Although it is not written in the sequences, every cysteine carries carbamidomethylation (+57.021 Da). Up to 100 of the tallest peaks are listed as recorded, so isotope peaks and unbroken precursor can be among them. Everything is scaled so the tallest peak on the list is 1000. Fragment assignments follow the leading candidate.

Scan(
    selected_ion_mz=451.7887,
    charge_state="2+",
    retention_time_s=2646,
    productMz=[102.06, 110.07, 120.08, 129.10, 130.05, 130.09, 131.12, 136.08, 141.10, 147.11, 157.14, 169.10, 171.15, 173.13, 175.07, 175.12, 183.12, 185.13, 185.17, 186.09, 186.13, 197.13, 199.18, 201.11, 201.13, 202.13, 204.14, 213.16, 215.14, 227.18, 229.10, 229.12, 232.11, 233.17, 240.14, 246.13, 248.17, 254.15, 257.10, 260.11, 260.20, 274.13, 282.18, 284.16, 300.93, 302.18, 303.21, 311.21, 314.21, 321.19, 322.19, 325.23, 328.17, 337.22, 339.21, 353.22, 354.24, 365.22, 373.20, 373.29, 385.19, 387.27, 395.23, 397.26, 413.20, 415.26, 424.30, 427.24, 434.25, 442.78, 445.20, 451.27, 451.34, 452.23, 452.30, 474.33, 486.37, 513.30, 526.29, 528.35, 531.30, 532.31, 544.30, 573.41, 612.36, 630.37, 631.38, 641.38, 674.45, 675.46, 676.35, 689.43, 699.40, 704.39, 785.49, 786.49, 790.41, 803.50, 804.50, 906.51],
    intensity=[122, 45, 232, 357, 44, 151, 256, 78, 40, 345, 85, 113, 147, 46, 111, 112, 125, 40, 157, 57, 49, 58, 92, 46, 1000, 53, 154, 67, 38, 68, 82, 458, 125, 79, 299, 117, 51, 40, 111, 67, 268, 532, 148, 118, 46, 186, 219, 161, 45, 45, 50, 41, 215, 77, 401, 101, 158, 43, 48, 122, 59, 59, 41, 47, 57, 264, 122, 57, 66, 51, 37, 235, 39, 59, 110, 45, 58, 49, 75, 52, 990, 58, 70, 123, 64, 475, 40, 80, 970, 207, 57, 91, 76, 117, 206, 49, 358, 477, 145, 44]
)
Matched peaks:
147.11  y1
260.20  y2
373.29  y3
486.37  y4
573.41  y5
674.45  y6
803.50  y7
229.12  b2
129.10  y1-H2O
130.09  y1-NH3
785.49  y7-H2O
201.13  a2
302.18  a3
442.78  parent-H2O++
314.21  SLL internal
415.26  TSLL internal
102.06  immonium E
202.13  a2 isotope
675.46  y6 isotope
786.49  y7-H2O isotope
804.50  y7 isotope
Peptide: VETSLLIK (high)
Modified residues: none
Elemental formula: C41H75N9O13
Theoretical neutral mass: 901.5484 Da
Precursor error: +16.0 ppm
Bond coverage: 7 of 7
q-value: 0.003
Protein: Magnesium-transporting ATPase (CKN69_02960, A0A7Z8CZQ0)
Position in protein: 496-503
Order taken from the database: none
Likely also present: ICVPMVGK, 2+, precursor 452.25. Ions: y2 204.14, b2 274.13, y3 303.21, y5 531.30, y6 630.37, y7 790.41

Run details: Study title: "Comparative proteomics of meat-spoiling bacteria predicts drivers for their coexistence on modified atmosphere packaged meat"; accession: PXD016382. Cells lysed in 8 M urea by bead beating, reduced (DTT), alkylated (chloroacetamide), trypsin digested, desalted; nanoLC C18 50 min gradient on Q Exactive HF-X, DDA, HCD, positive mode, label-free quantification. Experimental condition: material: bacterial cells; medium: meat simulation medium; time: exponential growth phase. The digest was prepared with trypsin. Instrument: Q Exactive HF-X; fragmentation: HCD.